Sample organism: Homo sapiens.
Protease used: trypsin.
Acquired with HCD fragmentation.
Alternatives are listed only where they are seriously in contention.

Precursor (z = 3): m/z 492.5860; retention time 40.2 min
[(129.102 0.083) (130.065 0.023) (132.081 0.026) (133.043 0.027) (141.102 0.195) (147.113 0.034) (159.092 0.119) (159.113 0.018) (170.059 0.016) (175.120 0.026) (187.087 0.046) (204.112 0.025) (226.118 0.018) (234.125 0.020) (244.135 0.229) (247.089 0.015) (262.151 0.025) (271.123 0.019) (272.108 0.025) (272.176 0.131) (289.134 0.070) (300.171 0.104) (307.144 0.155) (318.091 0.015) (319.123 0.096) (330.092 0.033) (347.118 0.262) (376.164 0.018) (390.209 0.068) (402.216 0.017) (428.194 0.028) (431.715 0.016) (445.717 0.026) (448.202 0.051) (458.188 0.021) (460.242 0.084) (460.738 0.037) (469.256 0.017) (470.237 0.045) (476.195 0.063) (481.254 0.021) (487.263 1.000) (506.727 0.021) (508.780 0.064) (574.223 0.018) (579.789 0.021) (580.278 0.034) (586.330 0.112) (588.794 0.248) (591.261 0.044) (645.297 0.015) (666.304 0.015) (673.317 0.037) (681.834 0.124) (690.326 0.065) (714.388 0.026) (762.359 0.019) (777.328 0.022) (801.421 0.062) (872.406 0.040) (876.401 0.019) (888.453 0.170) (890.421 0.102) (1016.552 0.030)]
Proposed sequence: LWC(+57.02)KSSQVPQSR - 0.99
Modifications: carbamidomethylation on C3
Elemental formula: C63H102N20O19S
Precursor error: +0.7 ppm
Matched intensity: 72%
Annotation: 175.120 y1; 262.151 y2; 390.209 y3; 487.263 y4; 244.135 y4^2; 586.330 y5; 714.388 y6; 801.421 y7; 888.453 y8; 1016.552 y9; 508.780 y9^2; 588.794 y10^2; 681.834 y11^2; 300.171 b2; 762.359 b6; 890.421 b7; 445.717 b7^2; 469.256 y4-H2O; 470.237 y4-NH3; 579.789 y10-H2O^2; 580.278 y10-NH3^2; 673.317 y11-NH3^2; 872.406 b7-H2O; 272.176 a2; 226.118 PQ internal; 289.134 C(+57.02)K internal; 319.123 WC(+57.02)-CO internal; 347.118 WC(+57.02) internal; 376.164 C(+57.02)KS internal; 133.043 Imm-C(cam); 159.092 Imm-W